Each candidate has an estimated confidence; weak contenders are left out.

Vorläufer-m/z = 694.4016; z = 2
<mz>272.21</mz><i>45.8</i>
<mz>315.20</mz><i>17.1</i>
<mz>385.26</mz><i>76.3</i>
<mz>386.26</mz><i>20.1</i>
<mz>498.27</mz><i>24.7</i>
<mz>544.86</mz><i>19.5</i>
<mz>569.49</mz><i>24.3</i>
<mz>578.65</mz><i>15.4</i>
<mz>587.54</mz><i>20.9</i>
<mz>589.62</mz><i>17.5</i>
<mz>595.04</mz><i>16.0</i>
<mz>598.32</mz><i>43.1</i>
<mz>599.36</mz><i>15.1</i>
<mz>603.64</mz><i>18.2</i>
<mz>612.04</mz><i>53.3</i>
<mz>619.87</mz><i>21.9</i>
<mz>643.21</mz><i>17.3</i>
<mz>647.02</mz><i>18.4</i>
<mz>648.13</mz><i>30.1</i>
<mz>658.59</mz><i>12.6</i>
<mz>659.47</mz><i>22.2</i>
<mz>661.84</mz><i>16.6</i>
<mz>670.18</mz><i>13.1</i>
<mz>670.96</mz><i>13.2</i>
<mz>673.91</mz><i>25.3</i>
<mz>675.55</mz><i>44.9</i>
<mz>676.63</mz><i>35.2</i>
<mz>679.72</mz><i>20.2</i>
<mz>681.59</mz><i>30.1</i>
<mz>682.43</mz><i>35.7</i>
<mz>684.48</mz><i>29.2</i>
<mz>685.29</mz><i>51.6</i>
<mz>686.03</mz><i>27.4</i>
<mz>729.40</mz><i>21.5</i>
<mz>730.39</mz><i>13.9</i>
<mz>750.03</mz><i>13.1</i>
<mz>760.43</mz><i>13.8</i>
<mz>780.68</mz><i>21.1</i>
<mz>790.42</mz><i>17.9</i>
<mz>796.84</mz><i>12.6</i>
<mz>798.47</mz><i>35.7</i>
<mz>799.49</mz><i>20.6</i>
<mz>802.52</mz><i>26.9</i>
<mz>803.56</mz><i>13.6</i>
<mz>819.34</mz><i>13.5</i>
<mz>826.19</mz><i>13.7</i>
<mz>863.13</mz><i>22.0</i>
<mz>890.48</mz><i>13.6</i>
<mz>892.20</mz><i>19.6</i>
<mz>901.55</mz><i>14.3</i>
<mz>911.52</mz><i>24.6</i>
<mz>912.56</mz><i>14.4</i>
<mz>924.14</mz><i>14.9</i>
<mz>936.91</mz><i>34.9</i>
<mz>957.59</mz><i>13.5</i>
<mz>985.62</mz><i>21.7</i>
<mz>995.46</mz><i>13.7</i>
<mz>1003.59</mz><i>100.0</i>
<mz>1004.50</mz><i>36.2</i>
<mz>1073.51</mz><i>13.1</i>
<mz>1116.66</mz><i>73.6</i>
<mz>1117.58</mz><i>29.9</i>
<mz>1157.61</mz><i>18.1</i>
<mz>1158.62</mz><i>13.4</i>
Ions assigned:
- y2 +PR, 272.21
- y3 +L, 385.26
- y4 +I, 498.27
- y5 +A, 569.49
- y7 +TQ, 798.47
- y8 +I, 911.52
- b7, 819.34
- b8 +A, 890.48
- b9 +I, 1003.59
- b10 +L, 1116.66
- b9-H2O, 985.62
- parent-H2O^2+, 685.29
- y3 isotope, 386.26
- y7 isotope, 799.49
- y8 isotope, 912.56
- b9 isotope, 1004.50
- b10 isotope, 1117.58
Proposed peptide: ISEFITQAILPR
Match confidence: 99%
PTMs: none
Intensity explained: 39%
Bonds covered: 6 of 11
From protein: glutathione transferase (KP509_30G007300, A0A8T2R113)
Residues: 215-226

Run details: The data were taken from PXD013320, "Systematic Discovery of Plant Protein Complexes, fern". The sample analysed here came from Ceratopteris richardii. Frozen fronds powdered, extracted in Tris/NaCl/NP40 buffer, fractionated by SEC (BioSep SEC-s4000), SP3 bead digestion with trypsin, C18 desalting, Orbitrap Fusion data-dependent CID, 75 min gradient. enzyme=trypsin. Spectra were acquired on Orbitrap Fusion. Expect fragment mass errors of up to 0.5 m/z.